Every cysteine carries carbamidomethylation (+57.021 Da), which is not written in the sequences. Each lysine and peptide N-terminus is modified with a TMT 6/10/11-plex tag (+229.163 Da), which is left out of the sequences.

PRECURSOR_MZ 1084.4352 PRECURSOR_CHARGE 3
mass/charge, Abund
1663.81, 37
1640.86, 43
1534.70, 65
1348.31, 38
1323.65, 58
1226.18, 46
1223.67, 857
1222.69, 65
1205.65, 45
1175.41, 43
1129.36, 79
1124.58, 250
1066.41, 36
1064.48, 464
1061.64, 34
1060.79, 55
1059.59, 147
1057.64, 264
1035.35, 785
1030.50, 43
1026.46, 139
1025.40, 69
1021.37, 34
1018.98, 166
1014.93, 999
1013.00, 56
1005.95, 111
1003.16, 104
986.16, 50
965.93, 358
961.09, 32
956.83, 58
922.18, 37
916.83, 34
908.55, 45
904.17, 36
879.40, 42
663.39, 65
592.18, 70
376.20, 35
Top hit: SDNENDGYVPDVEMS(ph)DS(ph)ESEASEK
Confidence: 70%
Other contenders: SDNENDGYVPDVEMS(ph)DSES(ph)EASEK [20%]; SDNENDGYVPDVEMSDS(ph)ES(ph)EASEK [5%]
Same sequence; the site is what is uncertain.
Protein match: Protein Jade-1 (JADE1, Q6IE81); Organism: Homo sapiens
Interpreted peaks, taking the likeliest candidate:
376.20: y1
592.18: y3
663.39: y4
879.40: y6
965.93: y15-H3PO4++ or y14++
1005.95: y15-H2O++
1014.93: y15++
1064.48: y16++
1124.58: b8
1175.41: y8
1205.65: b9-H2O
1223.67: b9
1534.70: b12
1663.81: b13

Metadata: Sample from Homo sapiens. Recorded for this sample: strain: HEK293T; material: cells; extract: phosphopeptide enrichment (Fe-NTA); fraction: 1. The enzyme used for digestion was trypsin. Instrument: Orbitrap Fusion Lumos, CID. Fragment m/z values are accurate only to about 0.5.